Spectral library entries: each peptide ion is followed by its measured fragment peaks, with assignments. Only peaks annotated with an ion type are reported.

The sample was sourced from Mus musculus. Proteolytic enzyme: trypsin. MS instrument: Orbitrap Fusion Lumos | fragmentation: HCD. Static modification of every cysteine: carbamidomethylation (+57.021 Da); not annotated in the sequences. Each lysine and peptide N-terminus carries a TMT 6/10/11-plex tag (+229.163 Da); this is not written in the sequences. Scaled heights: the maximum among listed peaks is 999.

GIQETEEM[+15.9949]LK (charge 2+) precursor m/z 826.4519
```text
- '230.170','206' = cleaved tag
- '259.197','13' = a1+
- '287.192','68' = b1+
- '372.281','78' = a2+
- '376.276','154' = y1+
- '400.276','85' = b2+
- '489.360','65' = y2+
- '528.334','70' = b3+
- '572.397','57' = y3-CH4SO+
- '629.383','31' = a4+
- '657.377','72' = b4+
- '701.440','45' = y4-CH4SO+
- '730.430','20' = a5+
- '758.425','42' = b5+
- '794.454','999' = precursor-CH4SO++
- '817.447','36' = precursor-H2O++
- '830.482','31' = y5-CH4SO+
- '859.474','25' = a6+
- '887.467','59' = b6+
- '931.529','59' = y6-CH4SO+
- '988.514','50' = a7+
- '995.526','14' = y6+
- '1016.510','111' = b7+
- '1060.573','32' = y7-CH4SO+
- '1099.547','90' = b8-CH4SO+
- '1188.631','43' = y8-CH4SO+
- '1212.627','31' = b9-CH4SO+
- '1252.630','14' = y8+
- '1276.628','14' = b9+
- '1301.712','17' = y9-CH4SO+
```
Estimated probability: 0.99